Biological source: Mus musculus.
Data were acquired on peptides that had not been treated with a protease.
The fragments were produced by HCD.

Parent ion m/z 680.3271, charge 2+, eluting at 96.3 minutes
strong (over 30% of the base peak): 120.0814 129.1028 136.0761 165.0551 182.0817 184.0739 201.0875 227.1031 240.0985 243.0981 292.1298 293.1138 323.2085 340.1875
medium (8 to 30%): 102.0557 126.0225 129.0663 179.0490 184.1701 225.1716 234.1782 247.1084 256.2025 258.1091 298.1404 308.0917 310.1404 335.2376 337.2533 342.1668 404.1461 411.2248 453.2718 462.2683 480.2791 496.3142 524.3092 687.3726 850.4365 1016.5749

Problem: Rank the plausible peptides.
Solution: APELLYYAEQY, probability 0.99

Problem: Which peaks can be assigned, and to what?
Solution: {"102.0557": "immonium E", "136.0761": "immonium Y", "182.0817": "y1", "292.1298": "y2-18", "293.1138": "y2-17", "298.1404": "b3", "310.1404": "y2", "340.1875": "int(PEL)", "411.2248": "b4", "453.2718": "int(PELL)", "496.3142": "a5", "524.3092": "b5", "687.3726": "b6", "850.4365": "b7"}

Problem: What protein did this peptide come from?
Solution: Albumin (Alb, P07724), residues 175 to 185.